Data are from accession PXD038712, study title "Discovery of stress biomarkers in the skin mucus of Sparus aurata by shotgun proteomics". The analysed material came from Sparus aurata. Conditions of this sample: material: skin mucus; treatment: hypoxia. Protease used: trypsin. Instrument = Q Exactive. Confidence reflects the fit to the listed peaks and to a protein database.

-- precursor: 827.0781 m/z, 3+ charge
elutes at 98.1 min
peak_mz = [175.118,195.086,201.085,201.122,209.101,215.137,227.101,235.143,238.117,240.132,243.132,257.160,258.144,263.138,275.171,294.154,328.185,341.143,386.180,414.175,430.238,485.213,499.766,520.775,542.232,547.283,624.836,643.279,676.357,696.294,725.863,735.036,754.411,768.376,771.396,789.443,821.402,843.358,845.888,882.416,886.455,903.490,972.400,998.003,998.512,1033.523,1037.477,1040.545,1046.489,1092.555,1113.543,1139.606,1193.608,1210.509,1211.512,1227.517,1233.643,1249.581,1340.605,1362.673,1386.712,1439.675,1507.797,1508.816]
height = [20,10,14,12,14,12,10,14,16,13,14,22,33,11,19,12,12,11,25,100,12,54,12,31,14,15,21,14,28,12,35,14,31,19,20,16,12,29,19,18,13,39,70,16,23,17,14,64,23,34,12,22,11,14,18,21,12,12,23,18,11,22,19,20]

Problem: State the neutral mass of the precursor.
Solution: By the relation M = (m/z − 1.00728) × 3, M is 2478.212 Da.

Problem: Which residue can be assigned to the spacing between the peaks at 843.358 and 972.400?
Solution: Delta = 129.042; match: glutamate (E) (residue mass 129.043).

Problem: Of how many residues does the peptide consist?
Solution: Length: 23 residues.

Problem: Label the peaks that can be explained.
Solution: 201.085 (int. AE), 201.122 (int. IS), 209.101 (int. HA), 227.101 (int. EP), 257.160 (y2-18), 258.144 (y2-17), 275.171 (y2), 386.180 (a3), 414.175 (b3), 485.213 (b4), 520.775 (y9^2), 542.232 (b5), 643.279 (b6), 676.357 (y6), 735.036 (y21^3), 754.411 (y14^2), 789.443 (y7), 821.402 (p-17^3), 843.358 (b8), 845.888 (b16^2), 886.455 (y8-17), 903.490 (y8), 972.400 (b9), 998.003 (y19^2), 998.512 (y19^2 isotope), 1033.523 (y20^2), 1037.477 (b20-18^2), 1040.545 (y9), 1046.489 (b20^2), 1139.606 (y10), 1227.517 (b12), 1340.605 (b13), 1439.675 (b14), 1507.797 (y14)

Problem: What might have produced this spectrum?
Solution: [+42.0106]-AYHAGTAEEPSALVHNISSNIQK
Conf.: firm, 99%
Other possibilities: nothing close